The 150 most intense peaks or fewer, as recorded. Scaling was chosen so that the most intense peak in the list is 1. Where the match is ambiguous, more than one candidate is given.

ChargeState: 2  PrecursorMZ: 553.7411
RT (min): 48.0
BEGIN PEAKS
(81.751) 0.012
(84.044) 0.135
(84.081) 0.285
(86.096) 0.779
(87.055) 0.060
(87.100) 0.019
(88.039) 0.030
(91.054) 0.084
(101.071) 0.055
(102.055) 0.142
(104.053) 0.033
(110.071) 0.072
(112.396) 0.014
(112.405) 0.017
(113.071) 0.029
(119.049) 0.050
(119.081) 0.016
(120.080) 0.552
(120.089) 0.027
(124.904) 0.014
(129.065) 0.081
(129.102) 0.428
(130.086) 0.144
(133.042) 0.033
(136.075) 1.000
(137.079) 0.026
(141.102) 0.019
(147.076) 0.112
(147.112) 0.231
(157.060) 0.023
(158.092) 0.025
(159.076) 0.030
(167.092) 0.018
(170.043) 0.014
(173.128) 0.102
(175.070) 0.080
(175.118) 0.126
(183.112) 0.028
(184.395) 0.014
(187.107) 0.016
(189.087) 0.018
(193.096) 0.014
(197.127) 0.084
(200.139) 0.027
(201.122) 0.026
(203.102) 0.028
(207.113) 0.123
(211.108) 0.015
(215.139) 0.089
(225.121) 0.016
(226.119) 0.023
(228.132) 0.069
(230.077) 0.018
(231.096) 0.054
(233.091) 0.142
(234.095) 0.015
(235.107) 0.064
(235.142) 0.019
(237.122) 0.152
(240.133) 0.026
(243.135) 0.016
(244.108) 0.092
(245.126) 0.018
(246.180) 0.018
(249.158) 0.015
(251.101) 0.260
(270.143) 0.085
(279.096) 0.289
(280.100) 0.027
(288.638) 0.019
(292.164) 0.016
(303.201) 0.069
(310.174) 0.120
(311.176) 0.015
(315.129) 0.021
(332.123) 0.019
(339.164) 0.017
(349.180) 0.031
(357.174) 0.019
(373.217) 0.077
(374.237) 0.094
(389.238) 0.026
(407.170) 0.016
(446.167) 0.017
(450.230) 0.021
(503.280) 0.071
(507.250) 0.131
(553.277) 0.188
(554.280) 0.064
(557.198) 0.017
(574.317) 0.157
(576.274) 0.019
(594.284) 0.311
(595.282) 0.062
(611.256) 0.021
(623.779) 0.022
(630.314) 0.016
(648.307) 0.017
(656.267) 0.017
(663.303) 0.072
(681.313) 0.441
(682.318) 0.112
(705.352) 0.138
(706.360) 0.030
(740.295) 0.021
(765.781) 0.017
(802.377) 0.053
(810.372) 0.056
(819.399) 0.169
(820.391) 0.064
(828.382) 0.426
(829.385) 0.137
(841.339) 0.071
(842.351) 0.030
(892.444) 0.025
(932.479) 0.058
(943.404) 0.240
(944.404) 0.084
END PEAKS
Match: YDFSSGTSSR
Match confidence: 0.99
Mods: none | Chemical formula: C46H67N13O19 | Precursor mass error: +0.0 ppm | Matched intensity: 46% | From protein: Glycerol-3-phosphate dehydrogenase (MEDL_36895, A0A8S3SQH3) | Residues: 159-168 | Order taken from the database: none
Annotation:
88.039  Imm-D
120.080  Imm-F
136.075  Imm-Y
137.079  Imm-Y+i
147.076  internal SS-CO
157.060  internal SS-H2O
158.092  y1-NH3
159.076  internal GT
175.070  internal SS
175.118  y1
189.087  internal TS
207.113  internal FS-CO
235.107  internal FS
245.126  y2-NH3
251.101  a2
279.096  b2
280.100  b2+i
288.638  y6-H2O(2+)
349.180  y3
450.230  y4
507.250  y5
576.274  y6-H2O
594.284  y6
595.282  y6+i
663.303  y7-H2O
681.313  y7
682.318  y7+i
810.372  y8-H2O
828.382  y8
829.385  y8+i
943.404  y9
944.404  y9+i

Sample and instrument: The material is from Mytilus edulis. Experimental condition: material: digestive gland mitochondria; extract: phosphoprotein enrichment; treatment: normoxic control. Proteins were subjected to digestion with trypsin. Recorded on Q Exactive.